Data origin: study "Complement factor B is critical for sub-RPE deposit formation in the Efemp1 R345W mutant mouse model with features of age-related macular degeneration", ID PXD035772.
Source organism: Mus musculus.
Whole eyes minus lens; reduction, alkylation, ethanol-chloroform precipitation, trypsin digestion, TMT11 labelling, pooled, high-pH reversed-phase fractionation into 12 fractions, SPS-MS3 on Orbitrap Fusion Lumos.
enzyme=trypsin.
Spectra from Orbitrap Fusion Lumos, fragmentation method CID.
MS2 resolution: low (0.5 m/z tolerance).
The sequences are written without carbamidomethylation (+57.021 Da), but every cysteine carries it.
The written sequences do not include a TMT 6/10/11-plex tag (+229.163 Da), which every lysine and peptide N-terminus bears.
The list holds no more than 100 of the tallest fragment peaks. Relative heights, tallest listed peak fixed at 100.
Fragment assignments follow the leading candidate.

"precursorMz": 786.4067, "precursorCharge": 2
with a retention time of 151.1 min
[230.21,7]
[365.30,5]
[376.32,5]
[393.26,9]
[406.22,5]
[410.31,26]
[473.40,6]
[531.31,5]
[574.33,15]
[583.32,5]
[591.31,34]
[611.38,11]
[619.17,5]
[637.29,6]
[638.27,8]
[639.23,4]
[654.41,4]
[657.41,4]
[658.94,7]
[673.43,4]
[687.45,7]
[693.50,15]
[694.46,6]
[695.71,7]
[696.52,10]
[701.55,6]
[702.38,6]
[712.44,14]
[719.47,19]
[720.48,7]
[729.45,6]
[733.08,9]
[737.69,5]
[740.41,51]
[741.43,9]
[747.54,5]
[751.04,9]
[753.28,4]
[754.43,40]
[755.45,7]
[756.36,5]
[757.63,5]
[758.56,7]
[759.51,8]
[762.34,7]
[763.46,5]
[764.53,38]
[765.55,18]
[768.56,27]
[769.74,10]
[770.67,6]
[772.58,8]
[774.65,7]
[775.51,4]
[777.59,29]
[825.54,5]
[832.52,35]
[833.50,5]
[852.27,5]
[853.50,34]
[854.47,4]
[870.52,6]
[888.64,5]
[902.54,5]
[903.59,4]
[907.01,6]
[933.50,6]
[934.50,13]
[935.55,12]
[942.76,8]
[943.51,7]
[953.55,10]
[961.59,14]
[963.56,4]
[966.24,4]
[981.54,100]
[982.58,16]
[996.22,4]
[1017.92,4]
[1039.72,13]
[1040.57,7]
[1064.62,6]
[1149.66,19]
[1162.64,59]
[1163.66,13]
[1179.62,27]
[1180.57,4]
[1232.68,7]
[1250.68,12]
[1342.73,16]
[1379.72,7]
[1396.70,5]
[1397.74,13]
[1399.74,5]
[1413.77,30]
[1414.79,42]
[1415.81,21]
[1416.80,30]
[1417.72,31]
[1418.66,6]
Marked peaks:
591.31 y5
719.47 y6 +Q
832.52 y7 +I
961.59 y8 +E
1179.62 y9 +W(+31.99)
393.26 b1 +Y
611.38 b2 +W(+31.99)
740.41 b3 +E
853.50 b4 +I
981.54 b5 +Q
1149.66 b7 +PA
1250.68 b8 +T
1397.74 b9 +F
406.22 y3-NH3
574.33 y5-NH3
1162.64 y9-NH3
963.56 b5-H2O
1232.68 b8-H2O
1379.72 b9-H2O
365.30 a1
583.32 a2
712.44 a3
825.54 a4
953.55 a5
777.59 p-H2O++
720.48 y6 iso1
741.43 b3 iso1
833.50 y7 iso1
854.47 b4 iso1
982.58 b5 iso1
1163.66 y9-NH3 iso1
1180.57 y9 iso1
ID: YW(+31.99)EIQPATFR
Posterior probability: 90%
Alternative assignments: n/a
Theoretical neutral mass: 1570.7983 Da; Precursor mass error: +0.4 ppm; Intensity explained: 47%; Neutral mass: 1570.799 Da; Residues whose order the peaks leave open: P6-A7